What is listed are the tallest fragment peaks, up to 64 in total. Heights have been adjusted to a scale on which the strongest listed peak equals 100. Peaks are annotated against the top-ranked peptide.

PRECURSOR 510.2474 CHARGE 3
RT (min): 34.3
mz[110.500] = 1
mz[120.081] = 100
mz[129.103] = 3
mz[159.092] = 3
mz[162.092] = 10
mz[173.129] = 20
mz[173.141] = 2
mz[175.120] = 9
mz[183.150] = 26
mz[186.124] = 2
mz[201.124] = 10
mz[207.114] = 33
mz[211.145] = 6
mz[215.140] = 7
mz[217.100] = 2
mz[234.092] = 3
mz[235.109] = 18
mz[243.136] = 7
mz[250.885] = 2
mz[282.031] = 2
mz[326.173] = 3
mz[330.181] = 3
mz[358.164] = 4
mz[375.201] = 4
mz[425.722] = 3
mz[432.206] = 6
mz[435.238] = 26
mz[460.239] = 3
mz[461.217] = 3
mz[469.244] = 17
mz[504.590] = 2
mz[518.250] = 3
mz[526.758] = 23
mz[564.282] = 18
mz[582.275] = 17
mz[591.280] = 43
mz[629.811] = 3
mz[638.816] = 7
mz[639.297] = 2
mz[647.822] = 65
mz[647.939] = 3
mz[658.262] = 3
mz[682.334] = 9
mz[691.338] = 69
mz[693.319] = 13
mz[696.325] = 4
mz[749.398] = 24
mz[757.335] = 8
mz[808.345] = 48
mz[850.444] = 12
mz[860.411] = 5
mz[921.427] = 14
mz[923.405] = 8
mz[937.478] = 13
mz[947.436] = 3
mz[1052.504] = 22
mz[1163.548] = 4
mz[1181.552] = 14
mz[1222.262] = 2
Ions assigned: 120.081 (imm(F)); 691.338 (y12++); 647.822 (y11++); 591.280 (y10++); 207.114 (a2); 435.238 (y3); 749.398 (y6); 526.758 (y9++); 1052.504 (y9); 173.129 (internal SL-CO); 564.282 (y4); 235.109 (b2); 469.244 (y8++); 582.275 (y10-H2O++); 1181.552 (y10); 937.478 (y8); 850.444 (y7); 201.124 (internal SL); 175.120 (y1); 682.334 (y12-H2O++); 243.136 (internal LE); 215.140 (internal LE-CO); 638.816 (y11-H2O++); 1163.548 (y10-H2O); 375.201 (y6++); 358.164 (internal LED); 460.239 (y8-H2O++); 330.181 (b3-H2O); 217.100 (b2-H2O); 186.124 (internal GK)
Suggested sequence: FSLEDSTGKEPYR
Chance of being right: 0.99
Close rivals: none close
Mods: none
Mass error: -0.1 ppm
Intensity explained: 76%
Bonds covered: 10 of 12
Source protein: GANAB (LSAA_11616, A0A7R8HA48)
Protein positions: 34-46
Taxon: Lepeophtheirus salmonis
Order not shown by the fragments: G8-K9, P11-Y12

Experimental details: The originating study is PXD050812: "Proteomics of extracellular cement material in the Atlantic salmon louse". Sampled organism(s): Lepeophtheirus salmonis. The sample: material: cement (egg string material); time: adult female; extract: SDS-PAGE gel band at 100 kDa. Protein digestion was performed with trypsin. Recorded with HCD fragmentation (instrument: Orbitrap Eclipse).